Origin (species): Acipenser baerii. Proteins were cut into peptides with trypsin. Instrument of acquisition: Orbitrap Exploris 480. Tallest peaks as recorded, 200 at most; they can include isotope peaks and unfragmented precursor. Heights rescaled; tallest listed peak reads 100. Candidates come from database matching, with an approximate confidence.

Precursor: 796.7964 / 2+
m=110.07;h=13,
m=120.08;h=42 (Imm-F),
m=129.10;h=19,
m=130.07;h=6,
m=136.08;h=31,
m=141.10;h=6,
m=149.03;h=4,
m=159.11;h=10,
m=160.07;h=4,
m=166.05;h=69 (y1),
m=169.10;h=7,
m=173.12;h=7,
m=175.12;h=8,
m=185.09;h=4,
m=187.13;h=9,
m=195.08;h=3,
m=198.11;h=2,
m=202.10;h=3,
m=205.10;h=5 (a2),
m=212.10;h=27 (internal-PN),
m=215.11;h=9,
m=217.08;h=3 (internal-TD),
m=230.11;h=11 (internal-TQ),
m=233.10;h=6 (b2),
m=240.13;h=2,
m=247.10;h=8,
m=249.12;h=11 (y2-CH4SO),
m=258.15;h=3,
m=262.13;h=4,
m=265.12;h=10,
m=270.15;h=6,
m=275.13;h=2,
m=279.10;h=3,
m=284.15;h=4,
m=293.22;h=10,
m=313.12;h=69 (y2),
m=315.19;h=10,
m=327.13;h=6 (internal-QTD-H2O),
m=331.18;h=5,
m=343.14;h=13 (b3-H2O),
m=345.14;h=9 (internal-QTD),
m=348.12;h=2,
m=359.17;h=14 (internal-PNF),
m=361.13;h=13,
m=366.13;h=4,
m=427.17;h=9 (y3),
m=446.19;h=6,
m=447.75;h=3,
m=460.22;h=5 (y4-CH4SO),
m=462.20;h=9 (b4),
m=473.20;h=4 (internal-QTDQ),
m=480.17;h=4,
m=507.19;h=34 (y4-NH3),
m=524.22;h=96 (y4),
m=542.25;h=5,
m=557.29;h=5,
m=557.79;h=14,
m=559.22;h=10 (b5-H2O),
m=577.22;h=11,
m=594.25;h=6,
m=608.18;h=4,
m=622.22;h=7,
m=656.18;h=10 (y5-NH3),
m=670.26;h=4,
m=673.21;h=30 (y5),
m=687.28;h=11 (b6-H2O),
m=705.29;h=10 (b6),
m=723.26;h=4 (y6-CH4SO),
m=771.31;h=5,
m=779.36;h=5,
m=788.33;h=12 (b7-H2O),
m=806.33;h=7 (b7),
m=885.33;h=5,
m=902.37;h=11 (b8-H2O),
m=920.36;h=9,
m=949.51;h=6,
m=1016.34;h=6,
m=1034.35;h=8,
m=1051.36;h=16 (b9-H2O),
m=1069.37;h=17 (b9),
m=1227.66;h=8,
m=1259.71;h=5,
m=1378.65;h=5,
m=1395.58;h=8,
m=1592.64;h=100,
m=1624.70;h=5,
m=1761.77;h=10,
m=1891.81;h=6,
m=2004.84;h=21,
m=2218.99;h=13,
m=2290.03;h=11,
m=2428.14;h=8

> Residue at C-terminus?
Methionine, M.

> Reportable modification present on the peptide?
Modified: yes (methylthio (MMTS) blocking on C9 and oxidation on M13).

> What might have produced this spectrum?
MTQTDQTNC(mmts)PNFM(ox) - 0.99